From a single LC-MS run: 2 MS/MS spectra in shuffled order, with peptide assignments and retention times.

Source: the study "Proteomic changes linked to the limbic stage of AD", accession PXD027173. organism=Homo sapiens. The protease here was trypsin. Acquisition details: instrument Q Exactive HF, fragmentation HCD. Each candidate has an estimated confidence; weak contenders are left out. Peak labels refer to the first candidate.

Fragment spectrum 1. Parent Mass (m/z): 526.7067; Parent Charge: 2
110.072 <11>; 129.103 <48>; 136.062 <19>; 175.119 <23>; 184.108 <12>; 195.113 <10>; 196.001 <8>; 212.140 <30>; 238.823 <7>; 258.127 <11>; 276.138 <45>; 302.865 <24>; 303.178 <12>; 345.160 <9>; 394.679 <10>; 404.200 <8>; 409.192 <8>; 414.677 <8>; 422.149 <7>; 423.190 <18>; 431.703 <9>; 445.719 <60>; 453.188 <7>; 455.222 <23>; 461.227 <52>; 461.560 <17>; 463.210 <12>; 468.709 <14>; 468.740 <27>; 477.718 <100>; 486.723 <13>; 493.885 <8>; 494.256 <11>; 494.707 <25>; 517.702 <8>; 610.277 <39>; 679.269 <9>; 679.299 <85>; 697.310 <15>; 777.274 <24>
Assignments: 175.119 is y1 | 303.178 is y2 | 463.210 is y3 | 610.277 is y4 | 777.274 is y5 | 453.188 is y6²⁺ | 276.138 is b2 | 679.299 is y5-H3PO4 | 404.200 is y6-H3PO4²⁺ | 212.140 is b2-CH4SO | 258.127 is b2-H2O | 345.160 is b3-H3PO4 | 477.718 is prec-H3PO4²⁺ | 494.707 is prec-CH4SO²⁺ | 517.702 is prec-H2O²⁺
Assignment: M[Oxidation]KS[Phospho]FC[Carbamidomethyl]QR 99%
Elution time: 16.6 minutes

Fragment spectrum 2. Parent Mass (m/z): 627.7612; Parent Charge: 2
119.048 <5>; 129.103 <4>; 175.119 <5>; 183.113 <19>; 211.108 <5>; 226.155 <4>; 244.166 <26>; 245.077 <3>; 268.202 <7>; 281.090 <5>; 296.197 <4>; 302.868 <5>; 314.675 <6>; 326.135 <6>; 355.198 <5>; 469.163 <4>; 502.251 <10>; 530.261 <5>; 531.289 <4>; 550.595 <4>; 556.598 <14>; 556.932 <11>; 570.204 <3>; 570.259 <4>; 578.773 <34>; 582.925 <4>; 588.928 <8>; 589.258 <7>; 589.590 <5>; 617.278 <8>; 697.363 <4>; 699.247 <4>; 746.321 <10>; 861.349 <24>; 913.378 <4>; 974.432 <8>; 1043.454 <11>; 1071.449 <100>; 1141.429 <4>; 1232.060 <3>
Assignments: 244.166 is y2 | 502.251 is y4 | 617.278 is y5 | 746.321 is y6 | 861.349 is y7 | 974.432 is y8 | 1141.429 is y9 | 281.090 is b2 | 129.103 is y1-H2O | 226.155 is y2-H2O | 355.198 is y3-H2O | 1043.454 is y9-H3PO4 | 183.113 is b2-H3PO4 | 296.197 is b3-H3PO4 | 913.378 is b8-H3PO4 | 578.773 is prec-H3PO4²⁺ | 245.077 is DE internal
Assignment: LS[Phospho]LDEDEEPK 99%
Elution time: 70.1 minutes